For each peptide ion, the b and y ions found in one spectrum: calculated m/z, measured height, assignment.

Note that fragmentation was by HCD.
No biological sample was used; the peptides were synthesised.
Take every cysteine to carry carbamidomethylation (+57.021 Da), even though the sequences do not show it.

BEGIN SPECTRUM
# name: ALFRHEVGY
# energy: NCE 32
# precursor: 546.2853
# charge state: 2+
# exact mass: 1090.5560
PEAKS
182.081,22 [y1] / 185.128,10 [b2] / 239.103,29 [y2] / 313.182,14 [b5^2+] / 338.171,5 [y3]
377.703,100 [b6^2+] / 427.238,42 [b7^2+] / 454.225,8 [y7^2+] / 455.748,30 [b8^2+] / 488.298,13 [b4]
510.767,9 [y8^2+] / 604.273,4 [y5] / 625.357,30 [b5] / 754.399,47 [b6] / 760.374,8 [y6]
853.468,11 [b7] / 907.442,30 [y7] / 910.489,9 [b8] / 1020.526,2 [y8]
END SPECTRUM

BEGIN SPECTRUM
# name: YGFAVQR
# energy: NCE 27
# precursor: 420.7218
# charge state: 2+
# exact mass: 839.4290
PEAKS
175.119,7 [y1] / 221.092,26 [b2] / 303.178,10 [y2] / 310.679,7 [y5^2+] / 368.160,9 [b3]
402.246,31 [y3] / 439.198,2 [b4] / 473.283,61 [y4] / 620.352,50 [y5] / 677.373,100 [y6]
END SPECTRUM

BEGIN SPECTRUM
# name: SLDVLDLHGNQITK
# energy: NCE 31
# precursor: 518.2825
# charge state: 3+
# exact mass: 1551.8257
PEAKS
147.113,10 [y1] / 201.123,30 [b2] / 248.160,19 [y2] / 316.150,21 [b3] / 361.245,4 [y3]
399.217,15 [y7^2+] / 415.219,2 [b4] / 455.759,18 [y8^2+] / 489.303,2 [y4] / 513.272,17 [y9^2+]
528.303,1 [b5] / 569.814,44 [y10^2+] / 603.346,3 [y5] / 619.349,25 [y11^2+] / 660.367,30 [y6]
676.862,100 [y12^2+] / 733.404,3 [y13^2+] / 797.426,26 [y7] / 910.510,8 [y8] / 1025.537,13 [y9]
1138.621,6 [y10]
END SPECTRUM

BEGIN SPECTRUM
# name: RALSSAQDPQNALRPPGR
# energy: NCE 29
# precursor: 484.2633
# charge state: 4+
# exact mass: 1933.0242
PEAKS
175.119,3 [y1] / 293.669,1 [b6^2+] / 341.230,4 [b3] / 369.212,20 [y10^3+] / 383.738,2 [y7^2+]
415.212,1 [b8^2+] / 426.246,4 [y4] / 428.262,4 [b4] / 440.759,6 [y8^2+] / 504.789,7 [y9^2+]
515.294,20 [b5] / 553.315,100 [y10^2+] / 586.331,20 [b6] / 610.828,26 [y11^2+] / 674.858,12 [y12^2+]
714.389,4 [b7] / 829.416,8 [b8]
END SPECTRUM

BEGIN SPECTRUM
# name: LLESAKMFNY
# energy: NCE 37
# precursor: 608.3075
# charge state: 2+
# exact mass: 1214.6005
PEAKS
182.081,43 [y1] / 227.175,100 [b2] / 296.124,15 [y2] / 356.218,8 [b3] / 443.193,7 [y3]
443.250,4 [b4] / 514.287,6 [b5] / 574.233,4 [y4] / 702.328,27 [y5] / 860.397,24 [y7]
920.491,7 [b8] / 989.440,23 [y8] / 1034.534,4 [b9] / 1102.524,4 [y9]
END SPECTRUM

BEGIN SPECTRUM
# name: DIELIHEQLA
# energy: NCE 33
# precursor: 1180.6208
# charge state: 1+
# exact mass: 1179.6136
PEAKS
229.118,28 [b2] / 331.198,7 [y3] / 358.161,100 [b3] / 471.245,100 [b4] / 584.329,31 [b5]
597.299,94 [y5] / 710.383,12 [y6] / 721.388,62 [b6] / 823.467,5 [y7] / 850.430,67 [b7]
952.510,4 [y8] / 978.489,64 [b8] / 1065.594,4 [y9] / 1091.573,28 [b9]
END SPECTRUM

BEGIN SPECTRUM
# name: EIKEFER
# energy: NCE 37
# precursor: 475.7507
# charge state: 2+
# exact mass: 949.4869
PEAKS
175.119,49 [y1] / 243.134,2 [b2] / 304.162,12 [y2] / 354.687,25 [y5^2+] / 371.229,1 [b3]
411.229,3 [y6^2+] / 451.230,68 [y3] / 500.271,1 [b4] / 580.273,100 [y4] / 708.367,64 [y5]
821.452,2 [y6]
END SPECTRUM